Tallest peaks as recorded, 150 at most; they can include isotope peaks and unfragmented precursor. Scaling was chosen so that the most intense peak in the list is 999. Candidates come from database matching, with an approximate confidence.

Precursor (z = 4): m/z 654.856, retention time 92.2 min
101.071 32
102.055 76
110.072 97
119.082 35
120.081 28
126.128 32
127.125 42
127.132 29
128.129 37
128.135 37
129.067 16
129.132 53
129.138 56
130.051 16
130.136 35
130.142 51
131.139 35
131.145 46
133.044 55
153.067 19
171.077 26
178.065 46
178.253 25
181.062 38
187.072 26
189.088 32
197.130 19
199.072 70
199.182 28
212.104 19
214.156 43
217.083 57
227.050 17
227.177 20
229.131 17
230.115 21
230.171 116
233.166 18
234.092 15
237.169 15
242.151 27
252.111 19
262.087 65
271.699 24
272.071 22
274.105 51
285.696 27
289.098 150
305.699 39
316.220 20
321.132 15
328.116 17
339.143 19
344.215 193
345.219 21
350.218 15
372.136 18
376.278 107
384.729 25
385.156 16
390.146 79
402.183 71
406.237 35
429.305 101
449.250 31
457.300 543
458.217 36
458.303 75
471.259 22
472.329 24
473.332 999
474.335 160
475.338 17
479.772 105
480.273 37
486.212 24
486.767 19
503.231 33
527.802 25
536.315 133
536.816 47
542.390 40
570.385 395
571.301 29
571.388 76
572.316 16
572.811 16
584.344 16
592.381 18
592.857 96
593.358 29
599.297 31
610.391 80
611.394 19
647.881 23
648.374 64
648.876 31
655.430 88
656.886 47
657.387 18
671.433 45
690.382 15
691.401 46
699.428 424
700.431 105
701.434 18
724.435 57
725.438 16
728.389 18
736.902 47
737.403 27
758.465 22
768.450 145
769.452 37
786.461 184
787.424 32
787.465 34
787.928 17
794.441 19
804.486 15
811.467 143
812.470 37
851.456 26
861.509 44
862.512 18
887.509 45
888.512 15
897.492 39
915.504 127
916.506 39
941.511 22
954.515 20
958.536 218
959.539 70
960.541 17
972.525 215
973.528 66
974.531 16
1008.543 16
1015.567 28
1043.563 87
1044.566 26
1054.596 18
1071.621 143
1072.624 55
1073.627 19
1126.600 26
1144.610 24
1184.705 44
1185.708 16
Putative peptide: [+229.1629]-NLIESEGATC[+57.0215]QIIFSNHPK[+229.1629]
Assignment confidence: very strong
Other contenders: none
Matched intensity: 90%
Backbone bonds with an ion: 18 of 18
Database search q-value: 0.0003
Precursor neutral mass: 2615.395 Da
Assigned peaks:
  101.071 imm(Q)
  102.055 imm(E)
  110.072 imm(H)
  120.081 imm(F)
  126.128 reporter ion
  127.125 reporter ion
  127.132 reporter ion
  128.129 reporter ion
  128.135 reporter ion
  129.067 GA internal
  129.132 reporter ion
  129.138 reporter ion
  130.136 reporter ion
  130.142 reporter ion
  131.139 reporter ion
  131.145 reporter ion
  133.044 imm(C(cam))
  187.072 EG internal
  189.088 ES-28 internal
  199.072 ES-18 internal
  199.182 LI-28 internal
  212.104 GAT-18 internal
  217.083 ES internal
  227.177 LI internal
  230.115 GAT internal
  230.171 tag ion
  234.092 TC[+57.0215]-28 internal
  237.169 y2(2+)
  242.151 y4(3+)
  252.111 NH internal
  262.087 TC[+57.0215] internal
  274.105 SEG internal
  289.098 C[+57.0215]Q internal
  305.699 y3(2+)
  316.220 a1
  321.132 SNH-18 internal
  339.143 SNH internal
  344.215 b1
  345.219 b1 isotope
  372.136 TC[+57.0215]Q-18 internal
  376.278 y1
  390.146 TC[+57.0215]Q internal
  402.183 C[+57.0215]QI internal
  406.237 y5(2+)
  429.305 a2
  457.300 b2
  458.303 b2 isotope
  471.259 y6-17(2+)
  473.332 y2
  474.335 y2 isotope
  475.338 y2 2nd isotope
  479.772 y6(2+)
  480.273 y6(2+) isotope
  486.212 FSNH internal
  503.231 TC[+57.0215]QI internal
  527.802 y7-17(2+)
  536.315 y7(2+)
  536.816 y7(2+) isotope
  542.390 a3
  570.385 b3
  571.388 b3 isotope
  584.344 y8-17(2+)
  592.381 y3-18
  592.857 y8(2+)
  593.358 y8(2+) isotope
  610.391 y3
  611.394 y3 isotope
  647.881 y9-18(2+)
  648.374 y9-17(2+)
  648.876 y9-17(2+) isotope
  656.886 y9(2+)
  657.387 y9(2+) isotope
  671.433 a4
  699.428 b4
  700.431 b4 isotope
  701.434 b4 2nd isotope
  724.435 y4
  725.438 y4 isotope
  728.389 y10-17(2+)
  736.902 y10(2+)
  737.403 y10(2+) isotope
  758.465 a5
  768.450 b5-18
  769.452 b5-18 isotope
  786.461 b5
  787.424 y11(2+)
  787.465 b5 isotope
  787.928 y11(2+) isotope
  794.441 y5-17
  811.467 y5
  812.470 y5 isotope
  851.456 y13(2+)
  887.509 a6
  888.512 a6 isotope
  897.492 b6-18
  915.504 b6
  916.506 b6 isotope
  941.511 y6-17
  954.515 b7-18
  958.536 y6
  959.539 y6 isotope
  960.541 y6 2nd isotope
  972.525 b7
  973.528 b7 isotope
  974.531 b7 2nd isotope
  1015.567 a8
  1043.563 b8
  1044.566 b8 isotope
  1054.596 y7-17
  1071.621 y7
  1072.624 y7 isotope
  1073.627 y7 2nd isotope
  1126.600 b9-18
  1144.610 b9
  1184.705 y8
  1185.708 y8 isotope

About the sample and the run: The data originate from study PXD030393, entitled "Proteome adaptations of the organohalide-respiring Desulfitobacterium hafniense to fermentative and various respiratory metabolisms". Organism(s): Desulfitobacterium hafniense DCB-2. Conditions of this sample: strain: DCB-2; material: cells; extract: OFF-Gel peptide fraction; fraction: 05. Proteins were proteolysed with trypsin. The instrument in this experiment was Orbitrap Fusion Lumos; ions were fragmented by HCD.